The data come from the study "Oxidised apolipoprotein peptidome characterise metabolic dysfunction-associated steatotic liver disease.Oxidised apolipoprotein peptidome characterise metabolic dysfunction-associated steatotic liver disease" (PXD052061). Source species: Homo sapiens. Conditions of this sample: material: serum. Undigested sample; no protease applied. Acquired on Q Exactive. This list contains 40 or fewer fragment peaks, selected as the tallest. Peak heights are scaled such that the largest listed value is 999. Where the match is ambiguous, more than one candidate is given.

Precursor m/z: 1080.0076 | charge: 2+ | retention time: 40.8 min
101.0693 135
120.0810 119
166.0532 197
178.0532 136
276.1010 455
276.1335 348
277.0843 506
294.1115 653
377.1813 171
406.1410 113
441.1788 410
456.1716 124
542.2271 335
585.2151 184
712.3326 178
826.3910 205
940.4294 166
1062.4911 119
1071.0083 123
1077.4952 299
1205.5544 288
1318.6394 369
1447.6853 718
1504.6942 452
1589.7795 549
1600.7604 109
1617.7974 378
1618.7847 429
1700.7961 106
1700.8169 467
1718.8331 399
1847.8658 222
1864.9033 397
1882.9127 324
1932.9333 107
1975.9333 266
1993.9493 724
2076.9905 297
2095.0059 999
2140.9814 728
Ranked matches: {"[-17.0265]-QDTQEKLNHQLEGLTFQM[+15.9949]": "very high"}
Calculated mass: 2158.0001 Da
Precursor error: +0.3 ppm
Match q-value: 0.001
From protein: Apolipoprotein A-IV (APOA4, P06727)
Position in protein: 228-245
Observed mass: 2158.001 Da
Peak labels: b17 (1993.9493); b12 (1447.6853); y2 (294.1115); a14 (1589.7795); y2-NH3 (277.0843); b15-H2O (1700.8169); y2-H2O (276.1010); b13 (1504.6942); y3 (441.1788); b15 (1718.8331); b14 (1617.7974); b11 (1318.6394); int FQ (276.1335); y4 (542.2271); b9 (1077.4952); b10 (1205.5544); b17-H2O (1975.9333); b7 (826.3910); y1 (166.0532); b5 (585.2151); y6 (712.3326); y3-CH4SO (377.1813); b8 (940.4294); Imm-Q (101.0693); b4 (456.1716); p-H2O++ (1071.0083); Imm-F (120.0810); b14-NH3 (1600.7604); y16 (1932.9333)